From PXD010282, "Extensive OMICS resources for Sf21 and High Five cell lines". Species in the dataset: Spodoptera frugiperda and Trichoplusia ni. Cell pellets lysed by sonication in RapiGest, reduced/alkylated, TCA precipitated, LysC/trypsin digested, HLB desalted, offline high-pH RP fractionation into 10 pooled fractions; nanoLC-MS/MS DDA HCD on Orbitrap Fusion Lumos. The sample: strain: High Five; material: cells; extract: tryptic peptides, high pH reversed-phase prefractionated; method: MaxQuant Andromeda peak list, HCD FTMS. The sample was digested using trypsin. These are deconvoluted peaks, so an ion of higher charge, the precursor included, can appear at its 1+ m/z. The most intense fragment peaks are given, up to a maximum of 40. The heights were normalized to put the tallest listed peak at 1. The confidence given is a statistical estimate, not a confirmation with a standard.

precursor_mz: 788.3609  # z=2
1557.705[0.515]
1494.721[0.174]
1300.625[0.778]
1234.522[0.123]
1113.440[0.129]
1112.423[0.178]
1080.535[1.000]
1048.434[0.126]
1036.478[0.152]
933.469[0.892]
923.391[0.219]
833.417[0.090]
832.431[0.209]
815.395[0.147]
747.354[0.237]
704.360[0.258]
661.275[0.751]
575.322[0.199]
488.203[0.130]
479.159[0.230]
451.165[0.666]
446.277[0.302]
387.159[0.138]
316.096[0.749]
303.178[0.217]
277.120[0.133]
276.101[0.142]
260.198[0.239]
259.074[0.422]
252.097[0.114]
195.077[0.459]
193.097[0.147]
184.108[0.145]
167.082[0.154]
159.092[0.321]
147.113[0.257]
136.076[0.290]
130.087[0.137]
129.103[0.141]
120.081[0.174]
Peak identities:
ion	m/z
y1 +K	147.113
y2 +L	260.198
y3 +W	446.277
y4 +E	575.322
y5 +E	704.360
y6 +Q	832.431
y7 +T	933.469
y8 +F	1080.535
y10 +GY	1300.625
b2 +QM[+15.9949]	276.101
y1-H2O	129.103
y1-NH3	130.087
y6-NH3	815.395
b2-NH3	259.074
b3-NH3	316.096
b4-NH3	479.159
int TQEE	488.203
immonium F	120.081
immonium Y	136.076
immonium W	159.092
Putative IDs:
1. QM[+15.9949]GYFTQEEWLK (0.99)
Modifications: oxidation on M2 | Molecular formula: C72H102N16O22S | Calculated mass: 1574.7075 Da